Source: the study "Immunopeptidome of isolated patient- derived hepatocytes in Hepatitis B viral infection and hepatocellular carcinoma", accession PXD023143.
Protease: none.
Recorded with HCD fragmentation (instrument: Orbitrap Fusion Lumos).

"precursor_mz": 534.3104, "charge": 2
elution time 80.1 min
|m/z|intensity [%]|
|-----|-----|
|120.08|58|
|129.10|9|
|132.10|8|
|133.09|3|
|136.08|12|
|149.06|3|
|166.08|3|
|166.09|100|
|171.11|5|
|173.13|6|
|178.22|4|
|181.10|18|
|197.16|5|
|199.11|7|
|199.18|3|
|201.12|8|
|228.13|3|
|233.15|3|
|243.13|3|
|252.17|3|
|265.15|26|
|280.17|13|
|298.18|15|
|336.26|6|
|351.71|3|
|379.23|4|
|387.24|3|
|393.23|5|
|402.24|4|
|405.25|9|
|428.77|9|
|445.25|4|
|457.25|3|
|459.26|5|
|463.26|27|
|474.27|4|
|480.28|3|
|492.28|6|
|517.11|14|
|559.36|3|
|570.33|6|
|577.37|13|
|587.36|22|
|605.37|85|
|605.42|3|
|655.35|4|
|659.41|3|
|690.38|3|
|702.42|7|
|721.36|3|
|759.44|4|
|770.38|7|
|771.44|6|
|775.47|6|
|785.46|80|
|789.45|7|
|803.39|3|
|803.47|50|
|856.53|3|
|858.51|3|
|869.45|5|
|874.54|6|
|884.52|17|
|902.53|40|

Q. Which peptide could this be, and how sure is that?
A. KYLSIPTVF, probability 99%

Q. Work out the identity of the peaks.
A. 166.09 = y1 | 265.15 = y2 | 463.26 = y4 | 405.25 = b3 | 492.28 = b4 | 605.37 = b5 | 702.42 = b6 | 351.71 = b6^2+ | 803.47 = b7 | 402.24 = b7^2+ | 902.53 = b8 | 445.25 = y4-H2O | 387.24 = b3-H2O | 474.27 = b4-H2O | 587.36 = b5-H2O | 785.46 = b7-H2O | 393.23 = b7-H2O^2+ | 884.52 = b8-H2O | 577.37 = a5 | 775.47 = a7 | 874.54 = a8 | 171.11 = internal PT-CO | 173.13 = internal LS-CO | 181.10 = internal PT-H2O | 199.11 = internal PT | 201.12 = internal LS | 280.17 = internal SIP-H2O | 298.18 = internal SIP | 120.08 = imm(F) | 136.08 = imm(Y)

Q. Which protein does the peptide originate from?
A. UDP-glucuronosyltransferase 1A3 (UGT1A3, P35503), residues 163 to 171.

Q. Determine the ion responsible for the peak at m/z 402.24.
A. The ion b7^2+ gives the peak at m/z 402.24; it corresponds to the first 7 residues (KYLSIPT), charge 2+.